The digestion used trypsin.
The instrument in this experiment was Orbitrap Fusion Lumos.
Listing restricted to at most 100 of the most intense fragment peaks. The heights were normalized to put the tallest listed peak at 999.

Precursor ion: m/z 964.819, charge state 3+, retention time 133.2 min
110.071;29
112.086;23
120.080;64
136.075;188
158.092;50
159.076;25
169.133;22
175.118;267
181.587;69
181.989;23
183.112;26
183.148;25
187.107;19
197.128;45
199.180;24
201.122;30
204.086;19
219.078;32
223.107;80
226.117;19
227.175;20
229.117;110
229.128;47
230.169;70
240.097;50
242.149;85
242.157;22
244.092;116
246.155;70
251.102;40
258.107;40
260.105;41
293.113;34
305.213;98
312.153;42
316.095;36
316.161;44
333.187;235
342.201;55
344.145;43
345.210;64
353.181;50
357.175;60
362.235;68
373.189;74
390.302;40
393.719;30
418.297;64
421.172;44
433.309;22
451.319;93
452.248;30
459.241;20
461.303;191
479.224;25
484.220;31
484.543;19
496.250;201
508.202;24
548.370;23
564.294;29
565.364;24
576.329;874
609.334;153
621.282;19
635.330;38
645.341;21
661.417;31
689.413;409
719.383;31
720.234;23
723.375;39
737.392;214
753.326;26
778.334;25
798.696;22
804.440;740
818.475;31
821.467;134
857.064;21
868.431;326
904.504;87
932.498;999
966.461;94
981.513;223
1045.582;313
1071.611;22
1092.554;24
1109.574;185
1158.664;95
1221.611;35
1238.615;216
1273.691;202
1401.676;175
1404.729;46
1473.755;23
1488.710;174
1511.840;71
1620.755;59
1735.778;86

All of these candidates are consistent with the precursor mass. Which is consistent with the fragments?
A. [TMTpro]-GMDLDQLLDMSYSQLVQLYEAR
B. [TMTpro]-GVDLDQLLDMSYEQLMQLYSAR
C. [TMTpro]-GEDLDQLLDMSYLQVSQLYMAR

Result: B, [TMTpro]-GVDLDQLLDMSYEQLMQLYSAR. Matching the b and y ions to the spectrum gives 3 for A, 22 for B and 5 for C.

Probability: 0.99
Fragment assignments: {"175.118": "y1", "246.155": "y2", "333.187": "y3", "496.250": "y4", "609.334": "y5", "737.392": "y6", "868.431": "y7", "981.513": "y8", "1109.574": "y9", "1238.615": "y10", "1401.676": "y11", "1488.710": "y12", "362.235": "b1", "461.303": "b2", "576.329": "b3", "689.413": "b4", "804.440": "b5", "932.498": "b6", "1045.582": "b7", "1158.664": "b8", "1273.691": "b9", "1404.729": "b10", "158.092": "y1-17", "229.128": "y2-17", "316.161": "y3-17", "479.224": "y4-17", "719.383": "y6-18", "1092.554": "y9-17", "1473.755": "b11-18", "433.309": "a2", "661.417": "a4", "904.504": "a6", "159.076": "int. SA", "199.180": "int. LL-28", "201.122": "int. DL-28", "219.078": "int. MS", "223.107": "int. SY-28", "227.175": "int. LL", "229.117": "int. DL", "240.097": "int. EQ-18", "242.149": "int. QL", "244.092": "int. DQ", "251.102": "int. SY", "258.107": "int. EQ", "260.105": "int. MQ", "293.113": "int. YE", "342.201": "int. LLD", "344.145": "int. DLD", "357.175": "int. LDQ", "373.189": "int. QLM", "421.172": "int. YEQ", "508.202": "int. SYEQ", "112.086": "imm. R-17", "136.075": "imm. Y", "305.213": "intact tag"}